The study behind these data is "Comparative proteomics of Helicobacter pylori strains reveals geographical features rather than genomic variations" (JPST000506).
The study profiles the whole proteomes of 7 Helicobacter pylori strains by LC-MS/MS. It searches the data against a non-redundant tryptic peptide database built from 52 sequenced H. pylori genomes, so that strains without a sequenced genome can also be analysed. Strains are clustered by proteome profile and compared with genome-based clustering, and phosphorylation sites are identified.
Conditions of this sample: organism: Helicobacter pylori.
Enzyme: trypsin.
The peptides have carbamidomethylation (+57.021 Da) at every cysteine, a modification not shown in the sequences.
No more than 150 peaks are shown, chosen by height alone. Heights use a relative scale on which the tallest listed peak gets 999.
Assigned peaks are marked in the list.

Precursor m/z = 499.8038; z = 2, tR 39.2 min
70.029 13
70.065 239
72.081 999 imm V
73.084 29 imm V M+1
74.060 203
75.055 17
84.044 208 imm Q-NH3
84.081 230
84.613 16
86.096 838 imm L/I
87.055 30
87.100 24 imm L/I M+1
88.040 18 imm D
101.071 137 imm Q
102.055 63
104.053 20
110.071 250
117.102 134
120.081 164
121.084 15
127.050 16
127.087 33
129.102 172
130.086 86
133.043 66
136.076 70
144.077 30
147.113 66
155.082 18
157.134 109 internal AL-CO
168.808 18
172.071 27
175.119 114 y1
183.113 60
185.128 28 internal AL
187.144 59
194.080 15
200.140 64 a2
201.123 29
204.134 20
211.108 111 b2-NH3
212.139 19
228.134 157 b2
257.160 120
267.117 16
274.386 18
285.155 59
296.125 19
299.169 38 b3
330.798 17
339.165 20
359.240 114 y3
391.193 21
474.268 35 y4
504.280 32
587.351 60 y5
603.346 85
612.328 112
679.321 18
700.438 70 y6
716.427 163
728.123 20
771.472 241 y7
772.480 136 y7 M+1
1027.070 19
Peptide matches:
1. VQALIDAIR - almost certain, 99%
Modifications: none; Monoisotopic mass: 997.5920 Da; Precursor mass error: +1.0 ppm; Share of listed intensity explained: 55%; Organism: Helicobacter pylori; Measured neutral mass: 997.593 Da